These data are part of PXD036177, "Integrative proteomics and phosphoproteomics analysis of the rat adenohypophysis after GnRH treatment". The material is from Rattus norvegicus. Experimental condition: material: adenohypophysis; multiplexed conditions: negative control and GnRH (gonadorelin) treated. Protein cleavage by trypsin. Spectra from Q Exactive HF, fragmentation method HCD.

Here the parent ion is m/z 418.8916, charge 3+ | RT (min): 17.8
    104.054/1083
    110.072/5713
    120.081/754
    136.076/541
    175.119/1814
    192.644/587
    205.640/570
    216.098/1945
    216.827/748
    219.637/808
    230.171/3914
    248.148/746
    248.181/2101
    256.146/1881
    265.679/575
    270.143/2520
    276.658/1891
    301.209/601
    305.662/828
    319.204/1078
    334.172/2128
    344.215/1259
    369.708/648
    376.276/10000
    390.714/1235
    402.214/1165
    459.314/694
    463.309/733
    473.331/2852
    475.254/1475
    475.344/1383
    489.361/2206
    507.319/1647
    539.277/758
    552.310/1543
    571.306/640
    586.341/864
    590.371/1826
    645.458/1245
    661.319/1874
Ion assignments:
| m/z | ion |
|---|---|
| 376.276 | y1 |
| 390.714 | y5++ |
| 344.215 | b1 |
| 475.254 | b2 |
| 661.319 | b4 |
| 459.314 | y2-CH4SO |
| 104.054 | immonium M |
| 230.171 | whole tag |
Candidate: (tmt)-NMADAM(ox)K(tmt), 0.95
Modified residues: a TMT 6/10/11-plex tag on the N-terminus, oxidation on M6 and a TMT 6/10/11-plex tag on K7 | Formula: C46[13C]8H93N11[15N]2O16S2 | Precursor error: +1.3 ppm | Bond coverage: 4 of 6 | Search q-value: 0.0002 | From protein: ATP-citrate synthase (Acly, P16638) | Stretches of unproven order: A3-D4, A5-M6